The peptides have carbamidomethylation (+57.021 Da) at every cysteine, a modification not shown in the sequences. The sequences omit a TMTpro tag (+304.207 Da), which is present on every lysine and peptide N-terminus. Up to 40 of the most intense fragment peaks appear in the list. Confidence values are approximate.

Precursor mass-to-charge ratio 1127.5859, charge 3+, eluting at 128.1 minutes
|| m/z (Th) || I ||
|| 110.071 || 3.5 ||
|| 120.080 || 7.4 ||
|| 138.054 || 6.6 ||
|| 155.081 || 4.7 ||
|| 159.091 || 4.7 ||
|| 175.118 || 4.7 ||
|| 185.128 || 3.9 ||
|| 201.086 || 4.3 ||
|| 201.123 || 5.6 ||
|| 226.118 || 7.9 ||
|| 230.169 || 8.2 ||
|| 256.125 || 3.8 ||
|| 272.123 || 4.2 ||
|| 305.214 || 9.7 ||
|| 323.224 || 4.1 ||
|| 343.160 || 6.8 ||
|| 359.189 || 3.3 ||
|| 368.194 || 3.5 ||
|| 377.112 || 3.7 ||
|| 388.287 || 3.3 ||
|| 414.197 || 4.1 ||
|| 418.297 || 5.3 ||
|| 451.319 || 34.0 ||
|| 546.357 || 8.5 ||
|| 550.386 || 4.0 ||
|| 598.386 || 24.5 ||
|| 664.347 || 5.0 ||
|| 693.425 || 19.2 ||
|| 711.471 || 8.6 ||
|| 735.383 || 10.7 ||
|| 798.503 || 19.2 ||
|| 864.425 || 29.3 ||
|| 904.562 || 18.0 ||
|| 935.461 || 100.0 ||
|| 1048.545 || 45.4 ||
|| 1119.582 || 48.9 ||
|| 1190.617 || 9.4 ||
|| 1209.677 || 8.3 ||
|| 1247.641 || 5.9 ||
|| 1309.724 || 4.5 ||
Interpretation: EETAEALAAGVDIAEFSVGGM(ox)DVSLFK [90%]
Precursor mass error: +0.1 ppm | Intensity explained: 76% | Bond coverage: 12 of 26 | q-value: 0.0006 | Source protein: UDP-glucose:glycoprotein glucosyltransferase 1 (Uggt1, Q6P5E4) | Protein positions: 836-862 | Measured neutral mass: 3379.736 Da
Peak labels: 120.080 imm(F), 185.128 int(AL), 201.086 int(AE), 201.123 int(SL), 272.123 int(AEA), 305.214 cleaved tag, 343.160 int(AGVD), 377.112 int(GGM(ox)D), 451.319 y1, 598.386 y2, 664.347 b3, 711.471 y3, 735.383 b4, 798.503 y4, 864.425 b5, 935.461 b6, 1048.545 b7, 1119.582 b8, 1190.617 b9, 1209.677 y9-CH4SO, 1247.641 b10

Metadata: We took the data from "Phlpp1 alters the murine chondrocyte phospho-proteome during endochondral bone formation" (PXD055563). Species: Mus musculus. For digestion, trypsin was used. The peptides were measured on Orbitrap Fusion Lumos.